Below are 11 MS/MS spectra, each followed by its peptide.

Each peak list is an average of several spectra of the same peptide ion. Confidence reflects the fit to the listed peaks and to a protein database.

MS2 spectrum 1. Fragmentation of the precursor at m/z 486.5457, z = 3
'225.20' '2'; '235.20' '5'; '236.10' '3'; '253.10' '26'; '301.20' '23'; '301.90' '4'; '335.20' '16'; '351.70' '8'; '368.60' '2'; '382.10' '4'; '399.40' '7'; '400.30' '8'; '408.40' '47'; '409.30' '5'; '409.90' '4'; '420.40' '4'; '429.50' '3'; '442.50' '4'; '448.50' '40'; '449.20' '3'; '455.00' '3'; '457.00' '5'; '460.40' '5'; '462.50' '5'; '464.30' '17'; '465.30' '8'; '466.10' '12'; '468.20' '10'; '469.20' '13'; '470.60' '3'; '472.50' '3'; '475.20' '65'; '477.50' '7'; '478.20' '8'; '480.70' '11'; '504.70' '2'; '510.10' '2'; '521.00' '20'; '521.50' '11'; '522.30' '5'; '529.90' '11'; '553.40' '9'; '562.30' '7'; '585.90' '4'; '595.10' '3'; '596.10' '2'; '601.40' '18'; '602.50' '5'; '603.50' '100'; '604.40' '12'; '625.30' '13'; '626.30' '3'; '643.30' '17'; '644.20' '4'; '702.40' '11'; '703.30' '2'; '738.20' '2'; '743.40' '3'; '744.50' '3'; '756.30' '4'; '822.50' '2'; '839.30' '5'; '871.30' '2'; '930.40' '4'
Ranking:
- DHFQDLTHEC[+57.0215]R | firm
Monoisotopic mass: 1456.6154 Da
Labelled peaks: a2 at 225.20, b2 at 253.10, y4^2 at 301.20, y2 at 335.20, y5^2 at 351.70, b3 at 400.30, y6^2 at 408.40, y10^3 at 448.50, y3 at 464.30, y7^2 at 466.10, p-H2O^3 at 480.70, y8-H2O^2 at 521.00, y8^2 at 529.90, b9-H2O^2 at 553.40, b9^2 at 562.30, y4 at 601.40, y4 iso1 at 602.50, y9^2 at 603.50, b5-H2O at 625.30, b5 at 643.30, b5 iso1 at 644.20, y5 at 702.40, y5 iso1 at 703.30, y7 at 930.40

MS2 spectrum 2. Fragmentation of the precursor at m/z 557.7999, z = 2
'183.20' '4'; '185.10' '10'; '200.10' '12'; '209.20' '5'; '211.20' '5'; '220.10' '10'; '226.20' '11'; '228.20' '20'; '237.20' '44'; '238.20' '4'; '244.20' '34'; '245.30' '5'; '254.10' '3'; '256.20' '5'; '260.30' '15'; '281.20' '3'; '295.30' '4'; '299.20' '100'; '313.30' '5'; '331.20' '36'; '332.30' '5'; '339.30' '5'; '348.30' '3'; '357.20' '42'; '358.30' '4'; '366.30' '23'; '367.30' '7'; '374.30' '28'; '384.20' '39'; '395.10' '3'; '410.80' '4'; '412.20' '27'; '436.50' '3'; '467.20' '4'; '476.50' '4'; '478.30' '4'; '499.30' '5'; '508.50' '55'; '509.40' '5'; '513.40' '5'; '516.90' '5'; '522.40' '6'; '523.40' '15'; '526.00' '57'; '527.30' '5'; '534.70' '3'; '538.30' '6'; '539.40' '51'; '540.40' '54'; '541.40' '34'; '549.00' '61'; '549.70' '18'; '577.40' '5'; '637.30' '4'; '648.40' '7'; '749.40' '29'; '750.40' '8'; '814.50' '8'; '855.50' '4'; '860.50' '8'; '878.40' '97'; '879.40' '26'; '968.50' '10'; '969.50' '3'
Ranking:
- VHETAVM[+15.9949]ALK | firm
Monoisotopic mass: 1113.5852 Da; Protein: Vitellogenin-1 (VTG1, P87498); Protein's organism: Gallus gallus
Labelled peaks: a2 at 209.20, b2-NH3 at 220.10, b2 at 237.20, y2 at 260.30, y3-H2O at 313.30, y3 at 331.20, b3-H2O at 348.30, b3 at 366.30, b3 iso1 at 367.30, b4 at 467.20, y4 at 478.30, y9^2 at 508.50, b5 at 538.30, p-H2O^2 at 549.00, p-NH3^2 at 549.70, y5 at 577.40, b6 at 637.30, y6 at 648.40, y7 at 749.40, y7 iso1 at 750.40, b8 at 855.50, y8-H2O at 860.50, y8 at 878.40, y8 iso1 at 879.40, b9 at 968.50, b9 iso1 at 969.50

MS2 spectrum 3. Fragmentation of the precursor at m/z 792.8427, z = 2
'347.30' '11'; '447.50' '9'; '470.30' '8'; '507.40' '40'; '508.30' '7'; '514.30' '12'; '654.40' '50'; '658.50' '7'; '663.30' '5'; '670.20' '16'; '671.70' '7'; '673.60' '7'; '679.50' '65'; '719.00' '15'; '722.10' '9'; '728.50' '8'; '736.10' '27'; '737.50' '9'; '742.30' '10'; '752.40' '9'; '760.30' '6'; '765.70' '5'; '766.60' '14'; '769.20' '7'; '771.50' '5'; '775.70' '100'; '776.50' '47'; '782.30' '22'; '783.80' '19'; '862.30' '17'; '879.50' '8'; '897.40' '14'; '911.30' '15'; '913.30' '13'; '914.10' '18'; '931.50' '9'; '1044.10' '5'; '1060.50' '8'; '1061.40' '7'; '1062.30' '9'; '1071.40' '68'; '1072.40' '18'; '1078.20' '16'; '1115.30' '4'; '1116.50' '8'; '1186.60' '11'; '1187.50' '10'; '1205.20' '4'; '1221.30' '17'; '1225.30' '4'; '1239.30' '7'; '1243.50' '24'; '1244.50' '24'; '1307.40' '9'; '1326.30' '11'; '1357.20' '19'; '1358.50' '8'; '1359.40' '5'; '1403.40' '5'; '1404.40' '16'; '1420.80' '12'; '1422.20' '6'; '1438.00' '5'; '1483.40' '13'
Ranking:
- INNGDC[+57.0215]EQFC[+57.0215]SIK | firm
Monoisotopic mass: 1583.6708 Da; Protein: Coagulation factor X (F10, P25155); Protein's organism: Gallus gallus
Labelled peaks: y3 at 347.30, y4 at 507.40, y4 iso1 at 508.30, b5 at 514.30, y5 at 654.40, y11^2 at 679.50, y6 at 782.30, p-H2O^2 at 783.80, y7 at 911.30, b8-H2O at 913.30, b8 at 931.50, b9-H2O at 1060.50, y8 at 1071.40, y8 iso1 at 1072.40, b9 at 1078.20, y9 at 1186.60, y9 iso1 at 1187.50, b10-NH3 at 1221.30, y10-H2O at 1225.30, y10 at 1243.50, b11-H2O at 1307.40

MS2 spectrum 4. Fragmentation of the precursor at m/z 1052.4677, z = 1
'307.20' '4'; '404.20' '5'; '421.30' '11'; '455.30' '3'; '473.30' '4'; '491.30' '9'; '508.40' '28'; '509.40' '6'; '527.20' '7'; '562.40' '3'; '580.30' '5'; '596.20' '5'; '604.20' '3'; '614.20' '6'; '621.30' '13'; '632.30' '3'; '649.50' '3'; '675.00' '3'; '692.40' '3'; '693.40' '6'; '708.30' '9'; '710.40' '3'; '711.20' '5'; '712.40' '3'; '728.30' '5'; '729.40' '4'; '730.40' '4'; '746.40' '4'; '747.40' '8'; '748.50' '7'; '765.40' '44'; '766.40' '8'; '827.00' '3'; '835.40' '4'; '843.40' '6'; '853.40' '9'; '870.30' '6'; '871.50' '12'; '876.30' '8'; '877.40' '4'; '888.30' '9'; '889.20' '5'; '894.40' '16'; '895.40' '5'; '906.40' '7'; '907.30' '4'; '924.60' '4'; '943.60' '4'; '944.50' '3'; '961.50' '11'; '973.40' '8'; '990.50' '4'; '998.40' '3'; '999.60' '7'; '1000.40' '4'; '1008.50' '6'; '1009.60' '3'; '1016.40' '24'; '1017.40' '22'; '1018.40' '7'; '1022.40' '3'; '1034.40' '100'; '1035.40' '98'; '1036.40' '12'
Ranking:
- GTEGSLSNC[+57.0215]K | firm
Monoisotopic mass: 1051.4604 Da
Labelled peaks: y3 at 421.30, y4-NH3 at 491.30, y4 at 508.40, y4 iso1 at 509.40, y5 at 621.30, y6 at 708.30, y7 at 765.40, y7 iso1 at 766.40, b9-H2O at 888.30, b9-H2O iso1 at 889.20, y8 at 894.40, y8 iso1 at 895.40, p-H2O at 1034.40

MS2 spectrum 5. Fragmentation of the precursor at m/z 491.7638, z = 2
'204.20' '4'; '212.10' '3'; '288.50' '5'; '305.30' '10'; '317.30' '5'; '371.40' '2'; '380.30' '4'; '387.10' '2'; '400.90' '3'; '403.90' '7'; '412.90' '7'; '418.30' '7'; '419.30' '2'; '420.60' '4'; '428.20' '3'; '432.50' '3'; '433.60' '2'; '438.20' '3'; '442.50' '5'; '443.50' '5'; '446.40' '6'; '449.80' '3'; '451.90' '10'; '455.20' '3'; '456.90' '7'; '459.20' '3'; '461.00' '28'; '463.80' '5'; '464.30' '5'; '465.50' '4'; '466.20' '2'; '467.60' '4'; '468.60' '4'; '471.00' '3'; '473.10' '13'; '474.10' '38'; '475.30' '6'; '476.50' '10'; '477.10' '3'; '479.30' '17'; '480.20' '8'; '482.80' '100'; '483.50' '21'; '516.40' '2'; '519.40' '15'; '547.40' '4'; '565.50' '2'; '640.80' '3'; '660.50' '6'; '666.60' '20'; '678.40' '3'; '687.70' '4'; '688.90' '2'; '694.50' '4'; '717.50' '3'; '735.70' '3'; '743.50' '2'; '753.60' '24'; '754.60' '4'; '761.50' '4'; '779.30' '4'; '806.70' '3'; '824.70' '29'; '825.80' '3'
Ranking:
- GTASFTITGK | firm
Monoisotopic mass: 981.5131 Da
Labelled peaks: y2 at 204.20, y3 at 305.30, b4 at 317.30, y4 at 418.30, y4 iso1 at 419.30, b5-H2O at 446.40, b5 at 464.30, p-H2O^2 at 482.80, y5 at 519.40, b6-H2O at 547.40, b6 at 565.50, b7-H2O at 660.50, y6 at 666.60, b7 at 678.40, y7 at 753.60, y7 iso1 at 754.60, b8-H2O at 761.50, y8 at 824.70, y8 iso1 at 825.80

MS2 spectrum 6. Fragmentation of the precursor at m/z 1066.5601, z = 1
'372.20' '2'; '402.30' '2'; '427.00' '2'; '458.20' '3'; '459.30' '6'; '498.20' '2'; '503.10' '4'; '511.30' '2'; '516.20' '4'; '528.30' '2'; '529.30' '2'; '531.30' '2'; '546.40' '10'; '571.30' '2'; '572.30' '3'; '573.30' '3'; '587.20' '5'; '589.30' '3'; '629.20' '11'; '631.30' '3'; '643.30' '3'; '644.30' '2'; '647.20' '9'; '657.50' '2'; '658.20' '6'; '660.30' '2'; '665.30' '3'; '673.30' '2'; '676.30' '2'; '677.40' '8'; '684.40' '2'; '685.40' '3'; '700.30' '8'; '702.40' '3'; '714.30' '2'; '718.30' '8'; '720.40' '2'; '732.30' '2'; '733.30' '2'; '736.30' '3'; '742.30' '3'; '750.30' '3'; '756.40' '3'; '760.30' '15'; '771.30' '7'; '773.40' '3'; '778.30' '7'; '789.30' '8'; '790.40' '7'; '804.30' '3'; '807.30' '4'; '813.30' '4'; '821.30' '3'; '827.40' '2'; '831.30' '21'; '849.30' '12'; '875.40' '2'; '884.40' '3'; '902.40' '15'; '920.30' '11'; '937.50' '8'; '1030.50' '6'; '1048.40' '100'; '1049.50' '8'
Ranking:
- EFLMSGLAAK | firm
Monoisotopic mass: 1065.5529 Da; Protein: Vitellogenin-1 (VTG1, P87498); Protein's organism: Gallus gallus
Labelled peaks: y6 at 546.40, b6-H2O at 647.20, y7 at 677.40, b7-H2O at 760.30, b8-H2O at 831.30, b8 at 849.30, b9-H2O at 902.40, b9 at 920.30, p-H2O at 1048.40

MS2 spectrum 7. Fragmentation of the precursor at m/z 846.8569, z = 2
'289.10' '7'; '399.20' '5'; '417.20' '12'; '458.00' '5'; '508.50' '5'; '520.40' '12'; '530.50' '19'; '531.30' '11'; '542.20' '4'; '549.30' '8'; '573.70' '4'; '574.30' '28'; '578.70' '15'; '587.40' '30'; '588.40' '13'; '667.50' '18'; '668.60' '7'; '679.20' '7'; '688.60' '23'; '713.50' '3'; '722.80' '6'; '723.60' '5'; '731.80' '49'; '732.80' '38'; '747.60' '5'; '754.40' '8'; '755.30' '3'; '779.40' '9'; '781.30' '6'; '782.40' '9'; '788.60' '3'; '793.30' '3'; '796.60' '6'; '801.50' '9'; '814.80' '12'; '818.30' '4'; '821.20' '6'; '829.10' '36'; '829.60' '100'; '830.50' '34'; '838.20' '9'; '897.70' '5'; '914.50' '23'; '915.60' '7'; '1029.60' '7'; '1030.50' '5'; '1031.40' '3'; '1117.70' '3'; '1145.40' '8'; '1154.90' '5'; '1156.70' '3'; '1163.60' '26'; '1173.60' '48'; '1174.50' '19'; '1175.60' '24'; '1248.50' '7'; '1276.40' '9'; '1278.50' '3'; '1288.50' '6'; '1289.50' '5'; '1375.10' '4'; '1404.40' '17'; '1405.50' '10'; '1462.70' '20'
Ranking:
- MVSSDGSDC[+57.0215]SHLQGGR | firm
Monoisotopic mass: 1691.6992 Da; Protein: Fibrinogen alpha chain (FGA, P14448); Protein's organism: Gallus gallus
Labelled peaks: y3 at 289.10, y4-H2O at 399.20, y4 at 417.20, y8^2 at 458.00, b5 at 520.40, y5 at 530.50, a6 at 549.30, y11^2 at 587.40, y6 at 667.50, y6 iso1 at 668.60, y13^2 at 688.60, y7 at 754.40, y7 iso1 at 755.30, b8 at 779.40, p-H2O^2 at 838.20, y8 at 914.50, y8 iso1 at 915.60, y9 at 1029.60, y9 iso1 at 1030.50, b11-H2O at 1145.40, y11-NH3 at 1156.70, b11 at 1163.60, y11 at 1173.60, y11 iso1 at 1174.50, a12 at 1248.50, b12 at 1276.40, y12 at 1288.50, y12 iso1 at 1289.50, b13 at 1404.40, b13 iso1 at 1405.50, y14 at 1462.70

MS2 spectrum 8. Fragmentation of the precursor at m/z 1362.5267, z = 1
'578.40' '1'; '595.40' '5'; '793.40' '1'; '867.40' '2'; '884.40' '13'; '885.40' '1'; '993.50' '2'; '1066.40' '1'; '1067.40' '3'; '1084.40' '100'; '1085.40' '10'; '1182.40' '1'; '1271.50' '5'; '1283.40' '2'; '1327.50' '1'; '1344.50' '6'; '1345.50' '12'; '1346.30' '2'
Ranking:
- YDAEC[+57.0215]EQEYR | good
Monoisotopic mass: 1361.5194 Da; Protein: Vitellogenin-2 (VTG2, P02845); Protein's organism: Gallus gallus
Labelled peaks: y6 at 884.40, y6 iso1 at 885.40, y8 at 1084.40, y8 iso1 at 1085.40, p-H2O at 1344.50, p-NH3 at 1345.50

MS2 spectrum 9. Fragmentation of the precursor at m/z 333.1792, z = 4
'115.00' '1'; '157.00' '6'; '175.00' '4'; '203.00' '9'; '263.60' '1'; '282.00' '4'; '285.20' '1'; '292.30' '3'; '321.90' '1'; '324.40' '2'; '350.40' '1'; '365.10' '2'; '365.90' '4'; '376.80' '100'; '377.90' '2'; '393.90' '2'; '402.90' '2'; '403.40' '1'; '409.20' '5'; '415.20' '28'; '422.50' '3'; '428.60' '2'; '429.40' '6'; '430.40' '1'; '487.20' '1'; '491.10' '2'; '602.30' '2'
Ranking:
- SDFHLFGPPGKK | firm
Monoisotopic mass: 1328.6877 Da; Protein: Ovotransferrin (P02789); Protein's organism: Gallus gallus
Labelled peaks: b2 at 203.00, y8^3 at 282.00, y6^2 at 292.30, y10^3 at 376.80, b7^2 at 402.90, y11^3 at 415.20, y8^2 at 422.50, y4 at 429.40, y4 iso1 at 430.40

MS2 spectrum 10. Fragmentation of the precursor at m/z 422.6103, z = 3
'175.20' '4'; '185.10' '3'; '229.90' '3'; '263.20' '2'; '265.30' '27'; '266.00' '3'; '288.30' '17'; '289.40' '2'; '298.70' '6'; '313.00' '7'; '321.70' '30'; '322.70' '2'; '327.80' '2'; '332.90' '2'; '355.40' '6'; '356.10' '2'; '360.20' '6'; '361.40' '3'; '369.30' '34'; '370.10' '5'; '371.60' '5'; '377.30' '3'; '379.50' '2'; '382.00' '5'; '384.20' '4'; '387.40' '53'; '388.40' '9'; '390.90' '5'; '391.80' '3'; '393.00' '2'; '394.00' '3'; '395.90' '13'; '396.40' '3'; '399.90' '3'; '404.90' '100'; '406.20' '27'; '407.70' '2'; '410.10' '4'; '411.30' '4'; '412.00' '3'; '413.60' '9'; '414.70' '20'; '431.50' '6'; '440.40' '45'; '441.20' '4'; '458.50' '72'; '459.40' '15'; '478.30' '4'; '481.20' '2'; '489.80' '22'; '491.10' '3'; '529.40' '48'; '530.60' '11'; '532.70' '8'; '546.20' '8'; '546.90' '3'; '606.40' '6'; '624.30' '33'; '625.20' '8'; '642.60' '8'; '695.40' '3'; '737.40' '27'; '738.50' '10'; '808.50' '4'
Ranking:
- [+42.0106]-RILRGVAAVLR | firm
Monoisotopic mass: 1264.8092 Da
Labelled peaks: y1 at 175.20, y5^2 at 265.30, y2 at 288.30, b6^2 or y3-H2O at 369.30, y3 at 387.40, y3 iso1 at 388.40, b7-H2O^2 at 395.90, b7^2 at 404.90, b8^2 or y4-H2O at 440.40, y4 at 458.50, y4 iso1 at 459.40, b9^2 at 489.80, y5 at 529.40, y5 iso1 at 530.60, b7 at 808.50

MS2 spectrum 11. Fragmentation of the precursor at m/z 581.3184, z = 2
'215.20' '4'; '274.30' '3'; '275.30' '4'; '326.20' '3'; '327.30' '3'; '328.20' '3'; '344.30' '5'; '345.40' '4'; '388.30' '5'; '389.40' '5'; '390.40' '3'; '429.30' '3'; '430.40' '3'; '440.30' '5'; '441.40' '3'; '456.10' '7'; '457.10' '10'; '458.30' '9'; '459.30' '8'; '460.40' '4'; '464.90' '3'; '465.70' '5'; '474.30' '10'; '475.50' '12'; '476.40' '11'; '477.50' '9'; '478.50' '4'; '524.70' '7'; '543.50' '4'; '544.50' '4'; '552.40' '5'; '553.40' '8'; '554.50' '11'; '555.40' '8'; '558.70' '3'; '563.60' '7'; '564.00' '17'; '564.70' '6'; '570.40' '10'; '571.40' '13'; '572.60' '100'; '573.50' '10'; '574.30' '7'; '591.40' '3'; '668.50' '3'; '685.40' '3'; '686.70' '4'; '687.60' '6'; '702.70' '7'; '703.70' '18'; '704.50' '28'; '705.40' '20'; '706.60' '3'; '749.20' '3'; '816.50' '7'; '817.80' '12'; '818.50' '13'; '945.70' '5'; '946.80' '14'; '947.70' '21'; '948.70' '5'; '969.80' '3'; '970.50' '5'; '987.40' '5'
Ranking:
- LTENLNAMKK | firm
Monoisotopic mass: 1160.6223 Da
Labelled peaks: b2 at 215.20, y2 at 275.30, b3-H2O at 326.20, b3 at 344.30, y3-H2O at 388.30, a4 at 430.40, b4-H2O at 440.30, b4 at 458.30, y8^2 at 474.30, b5-H2O at 553.40, b5 at 571.40, p-H2O^2 at 572.60, y5 at 591.40, b6-NH3 at 668.50, b6 at 685.40, y6 at 704.50, y7 at 818.50, y8 at 947.70, y8 iso1 at 948.70

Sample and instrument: The sample was taken from Gallus gallus. Method used for fragmentation: CID. Fragment tolerance: 0.5 m/z.